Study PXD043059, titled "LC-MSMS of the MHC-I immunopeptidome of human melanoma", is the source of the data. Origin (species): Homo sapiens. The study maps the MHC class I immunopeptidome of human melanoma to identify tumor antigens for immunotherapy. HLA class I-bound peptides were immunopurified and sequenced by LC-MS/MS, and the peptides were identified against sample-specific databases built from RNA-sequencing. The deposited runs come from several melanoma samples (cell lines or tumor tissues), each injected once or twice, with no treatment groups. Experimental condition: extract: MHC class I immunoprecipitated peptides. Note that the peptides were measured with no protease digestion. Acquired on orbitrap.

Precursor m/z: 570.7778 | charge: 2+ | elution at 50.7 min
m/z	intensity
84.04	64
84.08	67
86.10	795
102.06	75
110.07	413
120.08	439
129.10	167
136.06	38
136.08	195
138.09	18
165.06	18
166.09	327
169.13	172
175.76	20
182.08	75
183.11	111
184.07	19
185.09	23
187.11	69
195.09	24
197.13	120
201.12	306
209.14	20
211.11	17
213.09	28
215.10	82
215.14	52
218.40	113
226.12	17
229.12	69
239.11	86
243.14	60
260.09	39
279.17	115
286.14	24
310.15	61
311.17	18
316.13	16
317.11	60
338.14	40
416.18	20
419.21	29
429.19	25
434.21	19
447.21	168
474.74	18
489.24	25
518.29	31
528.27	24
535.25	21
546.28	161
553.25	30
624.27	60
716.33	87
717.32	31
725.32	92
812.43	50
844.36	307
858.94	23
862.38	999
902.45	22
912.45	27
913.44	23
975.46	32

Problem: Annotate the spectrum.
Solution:
166.09,y1 +F
279.17,y2 +L
239.11,b2 +HT
310.15,b3 +A
447.21,b4 +H
546.28,b5 +V
862.38,b9
975.46,b10 +L
429.19,b4-H2O
528.27,b5-H2O
844.36,b9-H2O
419.21,a4
201.12,DL-CO internal
229.12,DL internal
260.09,SGD internal
286.14,GDL internal
317.11,GSGD internal
86.10,imm. L/I
110.07,imm. H
120.08,imm. F

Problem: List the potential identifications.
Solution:
* HTAHVGSGDLF (confidence 99%)